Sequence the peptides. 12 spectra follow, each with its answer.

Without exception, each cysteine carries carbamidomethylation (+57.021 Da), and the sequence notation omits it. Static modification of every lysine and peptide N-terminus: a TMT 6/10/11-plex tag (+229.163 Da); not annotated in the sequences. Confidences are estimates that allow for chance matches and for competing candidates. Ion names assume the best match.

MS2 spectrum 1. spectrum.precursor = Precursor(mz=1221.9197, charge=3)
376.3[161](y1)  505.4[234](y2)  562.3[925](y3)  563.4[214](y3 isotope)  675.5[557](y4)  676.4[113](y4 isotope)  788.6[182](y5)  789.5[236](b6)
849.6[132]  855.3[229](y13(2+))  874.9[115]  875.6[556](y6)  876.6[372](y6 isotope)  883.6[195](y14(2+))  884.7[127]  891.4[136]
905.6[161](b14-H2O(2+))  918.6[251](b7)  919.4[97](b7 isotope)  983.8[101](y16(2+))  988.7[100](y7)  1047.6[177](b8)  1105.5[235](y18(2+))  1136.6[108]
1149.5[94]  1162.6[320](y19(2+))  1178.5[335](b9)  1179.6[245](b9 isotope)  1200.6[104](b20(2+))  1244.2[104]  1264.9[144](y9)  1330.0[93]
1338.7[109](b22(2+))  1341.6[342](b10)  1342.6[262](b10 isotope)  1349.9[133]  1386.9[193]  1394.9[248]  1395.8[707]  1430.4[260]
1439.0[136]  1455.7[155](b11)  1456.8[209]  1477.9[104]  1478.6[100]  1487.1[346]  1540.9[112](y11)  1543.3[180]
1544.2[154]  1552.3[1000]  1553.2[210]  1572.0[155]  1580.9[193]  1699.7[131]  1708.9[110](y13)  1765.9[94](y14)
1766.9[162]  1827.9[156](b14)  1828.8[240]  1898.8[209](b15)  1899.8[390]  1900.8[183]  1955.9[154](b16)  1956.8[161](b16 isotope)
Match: AGQSSEEEMYNNEEAGPAFEEFLSLIGEK, 99%

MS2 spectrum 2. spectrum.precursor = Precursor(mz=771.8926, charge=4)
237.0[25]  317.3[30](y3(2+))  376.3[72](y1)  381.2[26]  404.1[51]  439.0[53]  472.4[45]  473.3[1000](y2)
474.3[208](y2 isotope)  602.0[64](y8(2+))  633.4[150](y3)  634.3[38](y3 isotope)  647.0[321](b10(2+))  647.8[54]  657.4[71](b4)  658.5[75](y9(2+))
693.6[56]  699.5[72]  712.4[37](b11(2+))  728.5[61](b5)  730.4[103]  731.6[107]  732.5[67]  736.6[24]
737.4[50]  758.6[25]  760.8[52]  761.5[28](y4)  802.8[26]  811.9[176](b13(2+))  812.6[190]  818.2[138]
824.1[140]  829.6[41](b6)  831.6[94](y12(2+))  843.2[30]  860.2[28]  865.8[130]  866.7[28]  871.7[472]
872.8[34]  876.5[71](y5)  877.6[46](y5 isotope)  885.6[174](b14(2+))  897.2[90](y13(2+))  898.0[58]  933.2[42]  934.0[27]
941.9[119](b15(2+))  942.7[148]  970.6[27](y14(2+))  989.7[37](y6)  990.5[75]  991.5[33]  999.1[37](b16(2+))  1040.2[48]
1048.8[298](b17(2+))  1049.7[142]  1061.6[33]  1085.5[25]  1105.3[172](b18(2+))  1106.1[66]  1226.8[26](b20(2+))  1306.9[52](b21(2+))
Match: QEGIATSDNFMQAFLNVLDQCPK, 99%

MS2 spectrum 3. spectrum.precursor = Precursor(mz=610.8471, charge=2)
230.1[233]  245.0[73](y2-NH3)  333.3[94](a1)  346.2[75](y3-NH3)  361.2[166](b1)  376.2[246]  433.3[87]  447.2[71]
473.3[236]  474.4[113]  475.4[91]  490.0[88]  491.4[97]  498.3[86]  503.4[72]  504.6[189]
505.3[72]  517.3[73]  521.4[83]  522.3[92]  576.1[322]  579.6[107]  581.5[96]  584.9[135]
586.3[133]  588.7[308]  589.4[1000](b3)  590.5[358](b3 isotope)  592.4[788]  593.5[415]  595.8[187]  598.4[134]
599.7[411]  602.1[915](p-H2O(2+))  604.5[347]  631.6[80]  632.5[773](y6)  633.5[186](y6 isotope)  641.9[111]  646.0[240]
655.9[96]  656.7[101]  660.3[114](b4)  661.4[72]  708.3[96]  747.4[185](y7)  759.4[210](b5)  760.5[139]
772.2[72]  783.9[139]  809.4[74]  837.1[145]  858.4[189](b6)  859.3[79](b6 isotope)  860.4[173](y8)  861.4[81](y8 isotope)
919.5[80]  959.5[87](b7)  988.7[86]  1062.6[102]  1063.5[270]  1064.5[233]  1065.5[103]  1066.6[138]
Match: MIDAVVTSR, 99%

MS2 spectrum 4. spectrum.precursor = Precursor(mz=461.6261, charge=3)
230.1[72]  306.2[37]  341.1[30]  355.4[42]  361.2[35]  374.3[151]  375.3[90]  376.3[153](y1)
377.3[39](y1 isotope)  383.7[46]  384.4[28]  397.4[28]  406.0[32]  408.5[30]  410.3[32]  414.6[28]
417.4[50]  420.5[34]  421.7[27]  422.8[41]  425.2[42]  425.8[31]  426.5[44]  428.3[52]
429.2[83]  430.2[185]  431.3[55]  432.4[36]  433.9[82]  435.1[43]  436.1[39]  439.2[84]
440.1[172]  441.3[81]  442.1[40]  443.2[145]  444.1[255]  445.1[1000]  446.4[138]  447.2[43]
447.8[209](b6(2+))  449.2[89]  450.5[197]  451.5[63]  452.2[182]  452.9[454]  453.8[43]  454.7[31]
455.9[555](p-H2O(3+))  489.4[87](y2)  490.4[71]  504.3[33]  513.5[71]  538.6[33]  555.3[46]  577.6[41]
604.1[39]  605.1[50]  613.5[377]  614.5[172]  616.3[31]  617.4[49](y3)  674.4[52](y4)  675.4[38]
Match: RVSHGQIK, 98%

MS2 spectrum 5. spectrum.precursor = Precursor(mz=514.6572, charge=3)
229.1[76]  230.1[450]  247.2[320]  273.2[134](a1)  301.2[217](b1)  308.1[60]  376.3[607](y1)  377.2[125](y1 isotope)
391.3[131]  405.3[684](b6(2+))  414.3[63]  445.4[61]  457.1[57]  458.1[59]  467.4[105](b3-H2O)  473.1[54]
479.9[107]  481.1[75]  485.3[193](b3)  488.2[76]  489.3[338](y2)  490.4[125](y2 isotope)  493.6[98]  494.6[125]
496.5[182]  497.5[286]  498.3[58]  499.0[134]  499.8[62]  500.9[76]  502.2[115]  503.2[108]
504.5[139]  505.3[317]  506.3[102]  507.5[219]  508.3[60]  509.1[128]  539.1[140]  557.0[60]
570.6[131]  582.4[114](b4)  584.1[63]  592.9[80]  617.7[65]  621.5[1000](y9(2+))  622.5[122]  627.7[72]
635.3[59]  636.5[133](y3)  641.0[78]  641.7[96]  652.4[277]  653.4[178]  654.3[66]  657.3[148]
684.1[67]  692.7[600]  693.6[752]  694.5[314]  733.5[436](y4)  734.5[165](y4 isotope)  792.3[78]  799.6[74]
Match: APSPARPFLK, 99%

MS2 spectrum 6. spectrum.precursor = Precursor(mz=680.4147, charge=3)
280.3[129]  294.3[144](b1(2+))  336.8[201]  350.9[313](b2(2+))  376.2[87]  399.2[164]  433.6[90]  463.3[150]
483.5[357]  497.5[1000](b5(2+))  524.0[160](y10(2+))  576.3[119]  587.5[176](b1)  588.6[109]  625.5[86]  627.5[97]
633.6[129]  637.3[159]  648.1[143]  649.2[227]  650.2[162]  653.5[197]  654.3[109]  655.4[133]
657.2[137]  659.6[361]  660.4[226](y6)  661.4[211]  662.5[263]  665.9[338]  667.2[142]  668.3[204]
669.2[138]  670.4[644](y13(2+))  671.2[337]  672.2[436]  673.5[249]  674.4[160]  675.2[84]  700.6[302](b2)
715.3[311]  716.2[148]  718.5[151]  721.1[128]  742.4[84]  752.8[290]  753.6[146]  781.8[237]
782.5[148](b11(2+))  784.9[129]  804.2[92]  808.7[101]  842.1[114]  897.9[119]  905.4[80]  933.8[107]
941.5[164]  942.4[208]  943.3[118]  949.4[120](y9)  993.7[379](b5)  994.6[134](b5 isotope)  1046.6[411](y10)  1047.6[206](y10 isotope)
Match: KIPPVPSTTSPISTR, 95%

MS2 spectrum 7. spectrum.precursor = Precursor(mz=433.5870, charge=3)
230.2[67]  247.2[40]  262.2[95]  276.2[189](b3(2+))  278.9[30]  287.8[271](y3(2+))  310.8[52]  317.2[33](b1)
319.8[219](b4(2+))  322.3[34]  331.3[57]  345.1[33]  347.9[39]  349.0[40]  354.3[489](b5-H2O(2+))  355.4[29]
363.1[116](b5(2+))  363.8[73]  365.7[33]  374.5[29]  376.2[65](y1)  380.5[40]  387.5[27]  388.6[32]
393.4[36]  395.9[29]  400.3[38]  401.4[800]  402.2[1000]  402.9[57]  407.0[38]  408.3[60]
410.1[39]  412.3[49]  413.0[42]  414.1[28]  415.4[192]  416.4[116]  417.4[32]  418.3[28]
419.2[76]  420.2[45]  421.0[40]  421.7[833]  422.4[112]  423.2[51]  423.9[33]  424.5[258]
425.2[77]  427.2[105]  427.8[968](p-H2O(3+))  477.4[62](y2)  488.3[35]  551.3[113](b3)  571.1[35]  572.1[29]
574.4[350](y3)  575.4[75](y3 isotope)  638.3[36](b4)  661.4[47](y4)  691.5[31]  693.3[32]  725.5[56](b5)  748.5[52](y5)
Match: SPHSSPTK, 99%

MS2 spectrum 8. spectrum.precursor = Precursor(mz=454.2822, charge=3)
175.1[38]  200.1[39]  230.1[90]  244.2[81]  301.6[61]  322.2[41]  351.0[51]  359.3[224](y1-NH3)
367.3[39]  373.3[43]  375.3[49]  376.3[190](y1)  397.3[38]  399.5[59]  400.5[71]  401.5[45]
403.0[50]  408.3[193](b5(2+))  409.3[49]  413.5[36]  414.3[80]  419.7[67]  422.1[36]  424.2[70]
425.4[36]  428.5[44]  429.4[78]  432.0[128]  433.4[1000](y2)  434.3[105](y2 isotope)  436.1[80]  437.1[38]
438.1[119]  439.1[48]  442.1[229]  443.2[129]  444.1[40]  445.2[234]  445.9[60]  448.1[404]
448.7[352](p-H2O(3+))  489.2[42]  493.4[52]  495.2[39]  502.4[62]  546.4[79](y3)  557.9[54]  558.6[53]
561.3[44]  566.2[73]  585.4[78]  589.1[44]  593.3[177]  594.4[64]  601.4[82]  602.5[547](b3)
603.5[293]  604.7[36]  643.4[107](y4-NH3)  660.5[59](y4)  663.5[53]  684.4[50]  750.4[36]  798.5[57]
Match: RESVNLGK, 99%

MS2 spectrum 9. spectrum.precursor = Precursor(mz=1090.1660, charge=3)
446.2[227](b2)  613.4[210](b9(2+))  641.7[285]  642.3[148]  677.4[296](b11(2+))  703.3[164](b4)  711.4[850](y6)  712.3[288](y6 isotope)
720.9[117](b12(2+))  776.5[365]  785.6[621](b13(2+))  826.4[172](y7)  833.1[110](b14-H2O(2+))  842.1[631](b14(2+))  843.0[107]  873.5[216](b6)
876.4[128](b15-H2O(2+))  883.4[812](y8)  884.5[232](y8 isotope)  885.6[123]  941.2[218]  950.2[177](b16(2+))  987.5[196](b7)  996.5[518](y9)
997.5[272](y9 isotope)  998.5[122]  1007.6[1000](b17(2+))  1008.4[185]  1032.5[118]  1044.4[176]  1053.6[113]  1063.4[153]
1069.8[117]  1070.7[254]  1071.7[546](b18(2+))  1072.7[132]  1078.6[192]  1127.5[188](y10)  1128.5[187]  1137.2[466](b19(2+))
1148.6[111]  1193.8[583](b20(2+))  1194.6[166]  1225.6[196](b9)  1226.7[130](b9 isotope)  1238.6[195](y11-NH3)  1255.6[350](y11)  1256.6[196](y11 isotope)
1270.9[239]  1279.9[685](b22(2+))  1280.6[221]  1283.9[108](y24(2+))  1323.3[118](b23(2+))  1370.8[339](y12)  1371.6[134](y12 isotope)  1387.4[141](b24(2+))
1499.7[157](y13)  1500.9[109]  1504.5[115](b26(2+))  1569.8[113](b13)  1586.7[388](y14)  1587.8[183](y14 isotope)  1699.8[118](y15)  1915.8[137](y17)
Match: TDEQGLNTHGASEISEDQMLGDSQSFSR, 99%

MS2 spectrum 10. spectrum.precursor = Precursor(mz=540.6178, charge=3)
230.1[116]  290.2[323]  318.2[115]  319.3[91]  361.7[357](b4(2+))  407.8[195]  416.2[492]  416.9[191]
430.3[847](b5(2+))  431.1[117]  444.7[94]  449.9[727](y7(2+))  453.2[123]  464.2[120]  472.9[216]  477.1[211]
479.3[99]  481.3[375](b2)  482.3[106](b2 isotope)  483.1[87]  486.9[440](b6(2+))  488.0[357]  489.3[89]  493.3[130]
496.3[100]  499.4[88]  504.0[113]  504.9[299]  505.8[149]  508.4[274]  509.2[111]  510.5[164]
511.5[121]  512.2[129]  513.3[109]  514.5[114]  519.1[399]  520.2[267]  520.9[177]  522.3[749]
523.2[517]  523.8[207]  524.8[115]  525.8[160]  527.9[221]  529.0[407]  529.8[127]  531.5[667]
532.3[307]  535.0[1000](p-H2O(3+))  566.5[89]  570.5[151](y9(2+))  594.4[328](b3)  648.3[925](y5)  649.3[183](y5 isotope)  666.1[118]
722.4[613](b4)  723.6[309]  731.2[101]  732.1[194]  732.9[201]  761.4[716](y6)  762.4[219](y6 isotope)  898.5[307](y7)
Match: NHLQHLCAQNR, 99%

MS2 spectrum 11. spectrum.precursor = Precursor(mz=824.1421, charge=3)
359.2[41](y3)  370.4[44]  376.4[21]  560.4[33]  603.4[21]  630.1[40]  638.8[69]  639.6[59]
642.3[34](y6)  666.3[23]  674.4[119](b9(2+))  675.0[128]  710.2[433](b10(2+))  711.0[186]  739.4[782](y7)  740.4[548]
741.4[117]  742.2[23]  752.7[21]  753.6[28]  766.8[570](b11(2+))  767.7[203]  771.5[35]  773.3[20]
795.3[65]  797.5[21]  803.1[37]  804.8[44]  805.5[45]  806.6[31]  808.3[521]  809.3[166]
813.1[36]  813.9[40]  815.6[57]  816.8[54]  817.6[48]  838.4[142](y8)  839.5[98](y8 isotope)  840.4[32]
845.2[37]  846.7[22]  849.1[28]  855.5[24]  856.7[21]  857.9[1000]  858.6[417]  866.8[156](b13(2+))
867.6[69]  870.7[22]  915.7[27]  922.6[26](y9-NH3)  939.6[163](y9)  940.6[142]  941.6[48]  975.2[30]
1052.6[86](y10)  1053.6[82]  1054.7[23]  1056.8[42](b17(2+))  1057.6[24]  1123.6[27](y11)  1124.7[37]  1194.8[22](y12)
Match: KEMASLSAAAITVPPSVPSR, 90%

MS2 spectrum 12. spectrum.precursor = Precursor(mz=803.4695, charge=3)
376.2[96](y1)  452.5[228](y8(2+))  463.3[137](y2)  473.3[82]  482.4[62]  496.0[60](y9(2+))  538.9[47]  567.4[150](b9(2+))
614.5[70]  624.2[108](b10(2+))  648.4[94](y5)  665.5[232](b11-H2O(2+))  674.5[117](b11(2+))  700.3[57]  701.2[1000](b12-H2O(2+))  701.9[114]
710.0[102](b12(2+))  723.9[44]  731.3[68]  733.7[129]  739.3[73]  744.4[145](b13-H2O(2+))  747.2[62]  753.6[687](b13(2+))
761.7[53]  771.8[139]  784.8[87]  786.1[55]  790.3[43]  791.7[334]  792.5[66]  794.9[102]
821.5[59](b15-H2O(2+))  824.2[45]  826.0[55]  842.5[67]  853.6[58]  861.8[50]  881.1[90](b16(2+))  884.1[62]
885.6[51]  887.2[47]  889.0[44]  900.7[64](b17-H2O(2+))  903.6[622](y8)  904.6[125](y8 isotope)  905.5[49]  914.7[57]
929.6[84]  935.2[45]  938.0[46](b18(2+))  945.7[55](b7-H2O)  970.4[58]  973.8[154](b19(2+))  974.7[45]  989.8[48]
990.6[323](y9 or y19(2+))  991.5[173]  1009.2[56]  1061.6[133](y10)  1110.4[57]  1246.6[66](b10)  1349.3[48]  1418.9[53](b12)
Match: AQPLPQVLGLTASPGTGGASK, 90%

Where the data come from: The sample derives from Homo sapiens. The peptides result from digestion with trypsin. Mass spectrometer: Orbitrap Fusion. Fragmentation method: CID. Expect fragment mass errors of up to 0.5 m/z.